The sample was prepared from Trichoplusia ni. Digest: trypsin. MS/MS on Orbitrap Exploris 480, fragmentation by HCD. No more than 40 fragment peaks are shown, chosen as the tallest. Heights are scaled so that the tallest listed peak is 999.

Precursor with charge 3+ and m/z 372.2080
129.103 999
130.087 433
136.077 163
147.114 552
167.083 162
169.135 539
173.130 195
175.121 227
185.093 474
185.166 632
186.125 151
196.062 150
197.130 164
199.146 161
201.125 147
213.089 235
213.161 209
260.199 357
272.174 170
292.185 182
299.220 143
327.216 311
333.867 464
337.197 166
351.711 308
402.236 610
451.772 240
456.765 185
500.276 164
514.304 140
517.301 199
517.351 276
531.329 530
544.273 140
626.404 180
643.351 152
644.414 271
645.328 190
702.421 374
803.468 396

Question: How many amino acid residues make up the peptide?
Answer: Residues: 10.

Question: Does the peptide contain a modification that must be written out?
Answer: No modification to report.

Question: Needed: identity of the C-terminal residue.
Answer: Residue: lysine (K).

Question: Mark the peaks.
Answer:
mz,ion
147.114,y1
260.199,y2
517.301,y4
702.421,y6
351.711,y6^2+
803.468,y7
402.236,y7^2+
451.772,y8^2+
333.867,y9^3+
213.089,b2
129.103,y1-H2O
130.087,y1-NH3
500.276,y4-NH3
185.093,a2

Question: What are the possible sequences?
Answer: DPVTGKQELK
Reliability: very high, 99%
Also possible: none in contention